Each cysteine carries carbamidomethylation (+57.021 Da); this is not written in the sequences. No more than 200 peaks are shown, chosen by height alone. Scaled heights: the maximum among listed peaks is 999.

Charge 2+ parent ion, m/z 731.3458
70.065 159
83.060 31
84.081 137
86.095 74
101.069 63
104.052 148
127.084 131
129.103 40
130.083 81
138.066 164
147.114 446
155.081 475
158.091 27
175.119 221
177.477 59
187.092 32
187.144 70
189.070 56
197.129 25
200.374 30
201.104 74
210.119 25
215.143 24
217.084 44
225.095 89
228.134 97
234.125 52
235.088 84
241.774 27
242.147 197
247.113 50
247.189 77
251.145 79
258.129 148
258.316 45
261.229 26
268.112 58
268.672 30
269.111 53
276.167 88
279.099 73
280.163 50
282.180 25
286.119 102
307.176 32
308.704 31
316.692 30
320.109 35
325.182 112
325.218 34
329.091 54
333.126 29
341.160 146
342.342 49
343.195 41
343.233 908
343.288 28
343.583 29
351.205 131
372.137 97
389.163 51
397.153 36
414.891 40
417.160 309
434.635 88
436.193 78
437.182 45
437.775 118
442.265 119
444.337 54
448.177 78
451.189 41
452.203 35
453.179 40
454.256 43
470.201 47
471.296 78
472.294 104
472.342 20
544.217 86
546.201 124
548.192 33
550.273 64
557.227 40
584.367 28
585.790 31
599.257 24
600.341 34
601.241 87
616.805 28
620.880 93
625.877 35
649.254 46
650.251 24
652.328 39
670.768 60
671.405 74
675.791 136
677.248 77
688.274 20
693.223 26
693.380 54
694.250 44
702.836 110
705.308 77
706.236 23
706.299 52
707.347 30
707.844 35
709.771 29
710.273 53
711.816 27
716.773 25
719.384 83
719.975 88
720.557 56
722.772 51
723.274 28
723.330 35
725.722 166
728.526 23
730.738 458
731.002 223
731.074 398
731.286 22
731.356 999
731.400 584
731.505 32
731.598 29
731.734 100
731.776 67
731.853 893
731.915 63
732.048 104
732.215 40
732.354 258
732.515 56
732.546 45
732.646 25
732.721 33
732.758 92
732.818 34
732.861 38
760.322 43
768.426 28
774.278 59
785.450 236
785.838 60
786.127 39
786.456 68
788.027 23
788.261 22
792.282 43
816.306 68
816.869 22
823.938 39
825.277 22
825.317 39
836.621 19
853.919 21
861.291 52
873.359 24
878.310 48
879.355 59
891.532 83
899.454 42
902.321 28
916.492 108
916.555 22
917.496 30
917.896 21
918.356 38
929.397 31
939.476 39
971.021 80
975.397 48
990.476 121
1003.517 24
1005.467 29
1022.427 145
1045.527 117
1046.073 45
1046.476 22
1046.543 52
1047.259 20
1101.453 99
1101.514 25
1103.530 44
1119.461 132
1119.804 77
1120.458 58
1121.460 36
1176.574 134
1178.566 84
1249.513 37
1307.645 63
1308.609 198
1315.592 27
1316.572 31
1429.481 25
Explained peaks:
343.233: y3
155.081: b2
147.114: y1
417.160: b4
785.450: y7
242.147: int IQ
70.065: imm(P)
258.129: a3
104.052: imm(M)
84.081: imm(K-NH3)
1176.574: y10
1119.461: b10
127.084: a2
546.201: b5
1045.527: y9
702.836: y12++
916.492: y8
286.119: b3
1101.453: b10-H2O
471.296: y4
677.248: b6
671.405: y6
86.095: imm(L/I)
786.456: y7 iso1
1120.458: b10 iso1
268.112: b3-H2O
861.291: b8-NH3
878.310: b8
649.254: a6
454.256: y4-NH3
899.454: y8-NH3
129.103: y1-H2O
1121.460: b10 iso2
917.496: y8 iso1
768.426: y7-NH3
584.367: y5
1315.592: b12
197.129: int PV
650.251: a6 iso1
Hits:
#1 GPMMEMNSIQPVK	0.99
Formula: C61H104N16O19S3 | Calculated monoisotopic mass: 1460.6826 Da | Precursor mass error: -3.8 ppm | Explained intensity: 30% | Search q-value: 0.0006 | Observed mass: 1460.677 Da | Order not shown by the fragments: P11-V12

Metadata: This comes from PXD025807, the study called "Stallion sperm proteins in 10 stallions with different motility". Taxon: Equus caballus. Conditions of this sample: material: spermatozoa; method: reversed-phase UHPLC, positive ESI, Q-TOF, auto MS/MS, label-free. The peptides come from proteins digested with trypsin. Fragmentation method: CID.